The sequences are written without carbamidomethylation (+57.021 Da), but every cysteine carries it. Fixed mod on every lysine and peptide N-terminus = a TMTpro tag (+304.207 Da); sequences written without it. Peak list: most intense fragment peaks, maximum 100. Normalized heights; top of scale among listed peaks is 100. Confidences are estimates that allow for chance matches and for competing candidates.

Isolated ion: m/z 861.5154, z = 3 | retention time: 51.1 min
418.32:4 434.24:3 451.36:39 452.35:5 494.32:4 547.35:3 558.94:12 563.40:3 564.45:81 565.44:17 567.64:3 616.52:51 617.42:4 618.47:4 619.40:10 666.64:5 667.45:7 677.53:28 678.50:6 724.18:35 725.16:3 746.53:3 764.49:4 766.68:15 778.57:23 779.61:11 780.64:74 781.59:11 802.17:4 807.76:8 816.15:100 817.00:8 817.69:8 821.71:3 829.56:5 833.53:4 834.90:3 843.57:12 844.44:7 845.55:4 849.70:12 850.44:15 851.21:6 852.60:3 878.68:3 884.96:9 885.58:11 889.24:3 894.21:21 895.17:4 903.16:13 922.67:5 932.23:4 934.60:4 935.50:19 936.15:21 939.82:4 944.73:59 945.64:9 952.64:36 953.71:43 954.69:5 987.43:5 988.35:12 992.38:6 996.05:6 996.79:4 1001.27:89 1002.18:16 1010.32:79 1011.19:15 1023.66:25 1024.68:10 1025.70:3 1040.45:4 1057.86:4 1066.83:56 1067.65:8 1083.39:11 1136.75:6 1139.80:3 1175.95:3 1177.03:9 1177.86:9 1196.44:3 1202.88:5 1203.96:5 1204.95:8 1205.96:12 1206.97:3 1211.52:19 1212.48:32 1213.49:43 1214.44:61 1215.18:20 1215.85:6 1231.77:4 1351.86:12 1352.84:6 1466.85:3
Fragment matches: 418.32: b1+, 451.36: y1+, 452.35: y1+ isotope, 494.32: b3++, 558.94: b4++, 564.45: y2+, 565.44: y2+ isotope, 616.52: b5++, 677.53: y3+, 678.50: y3+ isotope, 724.18: b7++, 778.57: y4+, 779.61: y4+ isotope, 780.64: b8++, 816.15: b9++, 894.21: b11-H2O++, 903.16: b11++, 934.60: y6-H2O+, 944.73: b12-H2O++, 952.64: y6+, 953.71: b12++, 1001.27: b13-H2O++, 1010.32: b13++, 1023.66: y7+, 1024.68: y7+ isotope, 1066.83: b14++, 1083.39: y14++, 1136.75: y8+, 1231.77: b5+, 1351.86: y10+, 1352.84: y10+ isotope, 1466.85: y11+
Top hit: IKHEDTNLASSTIIK, probability 99%
Molecular formula: C96[13C]21H199N23[15N]6O34 | Theoretical neutral mass: 2581.5261 Da | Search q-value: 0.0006 | Protein: S-arrestin (SAG, P10523) | Position in protein: 303-317 | Species: Homo sapiens | Precursor neutral mass: 2581.524 Da

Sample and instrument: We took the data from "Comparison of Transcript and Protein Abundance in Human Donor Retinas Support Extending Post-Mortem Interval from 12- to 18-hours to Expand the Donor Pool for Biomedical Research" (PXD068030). The sample material stems from Homo sapiens. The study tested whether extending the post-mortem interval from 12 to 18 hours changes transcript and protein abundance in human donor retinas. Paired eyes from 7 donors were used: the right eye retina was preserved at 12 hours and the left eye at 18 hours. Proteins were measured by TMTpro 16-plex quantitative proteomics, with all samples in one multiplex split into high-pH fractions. Enzyme: trypsin. Fragment spectra were generated by CID and measured on Orbitrap Eclipse. Fragment masses are of low resolution, good to about 0.5 m/z.